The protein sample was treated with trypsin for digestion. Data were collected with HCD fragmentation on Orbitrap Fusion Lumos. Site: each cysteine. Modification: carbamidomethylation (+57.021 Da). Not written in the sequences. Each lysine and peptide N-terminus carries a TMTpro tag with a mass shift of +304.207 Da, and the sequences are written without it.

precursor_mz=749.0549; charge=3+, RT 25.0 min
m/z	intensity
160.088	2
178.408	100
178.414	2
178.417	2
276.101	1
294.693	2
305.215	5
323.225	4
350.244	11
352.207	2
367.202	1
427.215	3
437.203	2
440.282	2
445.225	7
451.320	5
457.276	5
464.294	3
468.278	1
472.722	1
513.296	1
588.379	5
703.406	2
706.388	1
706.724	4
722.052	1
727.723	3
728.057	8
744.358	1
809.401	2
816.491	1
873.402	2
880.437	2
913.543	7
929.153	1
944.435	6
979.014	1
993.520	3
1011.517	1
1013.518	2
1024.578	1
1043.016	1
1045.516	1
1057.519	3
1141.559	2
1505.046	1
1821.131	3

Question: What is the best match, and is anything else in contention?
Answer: YM(ox)EEAIM(ox)QPLDHK (prob. 99%)

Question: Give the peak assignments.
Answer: 294.693 is y2 2+, 305.215 is tag ion, 352.207 is y3 2+, 440.282 is a1, 451.320 is y1, 457.276 is y5 2+, 468.278 is b1, 588.379 is y2, 703.406 is y3, 727.723 is parent-CH4SO 3+, 744.358 is b3, 809.401 is b4-CH4SO, 816.491 is y4, 873.402 is b4, 880.437 is y12-H2O 2+, 913.543 is y5, 944.435 is b5, 993.520 is b6-CH4SO, 1024.578 is y6-NH3, 1057.519 is b6

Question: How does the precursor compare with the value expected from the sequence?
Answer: Compared with the calculated m/z (749.0545), the error amounts to +0.6 ppm.